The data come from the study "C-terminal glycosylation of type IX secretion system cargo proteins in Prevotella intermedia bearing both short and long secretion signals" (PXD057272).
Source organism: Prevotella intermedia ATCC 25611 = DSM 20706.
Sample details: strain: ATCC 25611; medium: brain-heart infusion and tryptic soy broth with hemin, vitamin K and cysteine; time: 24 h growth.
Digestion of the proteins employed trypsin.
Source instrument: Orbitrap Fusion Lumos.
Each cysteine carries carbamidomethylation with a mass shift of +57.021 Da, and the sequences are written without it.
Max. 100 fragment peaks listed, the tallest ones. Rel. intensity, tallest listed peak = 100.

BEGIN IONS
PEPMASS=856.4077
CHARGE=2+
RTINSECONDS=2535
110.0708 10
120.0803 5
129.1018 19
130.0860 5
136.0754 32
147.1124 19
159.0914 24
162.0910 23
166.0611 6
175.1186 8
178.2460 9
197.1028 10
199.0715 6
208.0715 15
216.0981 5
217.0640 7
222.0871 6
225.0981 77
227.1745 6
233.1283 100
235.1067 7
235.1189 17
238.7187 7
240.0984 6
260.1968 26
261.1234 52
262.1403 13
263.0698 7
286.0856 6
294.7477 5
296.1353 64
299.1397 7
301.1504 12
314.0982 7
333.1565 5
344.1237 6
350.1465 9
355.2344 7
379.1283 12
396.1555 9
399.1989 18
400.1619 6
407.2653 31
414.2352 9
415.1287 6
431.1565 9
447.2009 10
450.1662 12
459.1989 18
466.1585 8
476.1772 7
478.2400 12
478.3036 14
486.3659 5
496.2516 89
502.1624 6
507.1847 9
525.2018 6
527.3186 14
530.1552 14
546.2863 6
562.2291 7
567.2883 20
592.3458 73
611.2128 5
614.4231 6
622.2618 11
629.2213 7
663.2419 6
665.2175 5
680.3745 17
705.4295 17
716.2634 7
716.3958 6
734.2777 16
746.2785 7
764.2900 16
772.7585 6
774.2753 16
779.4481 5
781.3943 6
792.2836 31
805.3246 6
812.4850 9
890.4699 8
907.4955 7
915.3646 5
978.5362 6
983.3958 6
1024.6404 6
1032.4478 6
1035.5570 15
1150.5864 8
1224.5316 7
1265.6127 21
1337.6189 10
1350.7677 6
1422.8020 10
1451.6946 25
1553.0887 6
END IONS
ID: [+26.0157]-AYWDDGAQVLAPHDK - highly likely
Modified residues: an acetaldehyde adduct on the N-terminus
Mass error: +0.4 ppm
Measured neutral mass: 1710.801 Da
Order not shown by the fragments: A1-Y2
Matched peaks:
mz,ion
233.13,a2
496.25,y4
261.12,b2
136.08,immonium Y
1451.69,y13
159.09,immonium W
1265.61,y12
567.29,y5
129.10,y1-18
147.11,y1
399.20,y3
680.37,y6
734.28,b6
1035.56,y10
262.14,y2
478.24,y4-18
447.20,b3
110.07,immonium H
350.15,PHD internal
890.47,y8-17
1150.59,y11
716.26,b6-18
562.23,b4
907.50,y8
1032.45,b9
978.54,y9
779.45,y7
915.36,b8-18
130.09,y1-17